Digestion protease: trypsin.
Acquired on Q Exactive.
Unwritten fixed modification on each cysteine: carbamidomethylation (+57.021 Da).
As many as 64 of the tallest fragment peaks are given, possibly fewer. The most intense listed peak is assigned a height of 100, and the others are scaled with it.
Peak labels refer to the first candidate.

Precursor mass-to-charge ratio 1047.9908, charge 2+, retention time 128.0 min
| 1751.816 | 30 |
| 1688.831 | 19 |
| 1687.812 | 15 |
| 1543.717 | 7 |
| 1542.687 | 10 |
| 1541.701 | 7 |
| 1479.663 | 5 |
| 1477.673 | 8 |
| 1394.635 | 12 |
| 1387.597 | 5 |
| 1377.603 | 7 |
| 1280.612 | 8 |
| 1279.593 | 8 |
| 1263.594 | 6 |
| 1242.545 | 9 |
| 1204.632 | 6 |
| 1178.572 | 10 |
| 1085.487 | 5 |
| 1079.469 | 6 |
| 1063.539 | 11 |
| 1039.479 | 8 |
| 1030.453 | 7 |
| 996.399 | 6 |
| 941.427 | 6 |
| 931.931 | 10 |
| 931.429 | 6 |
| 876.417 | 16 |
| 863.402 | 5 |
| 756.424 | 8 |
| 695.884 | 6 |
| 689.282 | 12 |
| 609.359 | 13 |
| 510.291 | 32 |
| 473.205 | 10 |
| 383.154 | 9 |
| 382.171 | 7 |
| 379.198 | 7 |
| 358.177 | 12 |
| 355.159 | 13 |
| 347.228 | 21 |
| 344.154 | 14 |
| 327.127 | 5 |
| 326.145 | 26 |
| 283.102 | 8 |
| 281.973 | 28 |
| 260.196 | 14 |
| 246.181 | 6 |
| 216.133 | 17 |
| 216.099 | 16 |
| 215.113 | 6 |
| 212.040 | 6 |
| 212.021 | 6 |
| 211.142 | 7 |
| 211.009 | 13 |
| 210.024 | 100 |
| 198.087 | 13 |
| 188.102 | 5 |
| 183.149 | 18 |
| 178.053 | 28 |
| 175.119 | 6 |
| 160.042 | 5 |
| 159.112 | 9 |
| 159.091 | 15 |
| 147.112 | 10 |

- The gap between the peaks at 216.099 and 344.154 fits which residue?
  The spacing of 128.055 matches glutamine (Q), whose residue mass is 128.059.

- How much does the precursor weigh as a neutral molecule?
  2093.967 Da [(m/z − 1.00728) × 2].

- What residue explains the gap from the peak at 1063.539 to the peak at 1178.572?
  Observed 115.033, residue mass 115.027, matched to aspartate (D).

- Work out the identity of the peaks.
  260.196 y2; 347.228 y3; 510.291 y4; 609.359 y5; 756.424 y6; 1063.539 y9; 1178.572 y10; 1394.635 y12; 1541.701 y13; 1751.816 y15; 876.417 y15++; 216.099 b2; 344.154 b3; 1377.603 y12-NH3; 1477.673 y13-CH4SO; 1687.812 y15-CH4SO; 931.429 y16-H2O++; 931.931 y16-NH3++; 198.087 b2-H2O; 326.145 b3-H2O; 327.127 b3-NH3; 188.102 a2; 1039.479 parent-NH3++; 358.177 internal PIM(ox); 379.198 internal YSK; 473.205 internal PIM(ox)D; 689.282 internal PIM(ox)DTD

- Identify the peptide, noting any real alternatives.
  - NTQPIM(ox)DTDGSYFVYSKL (very high)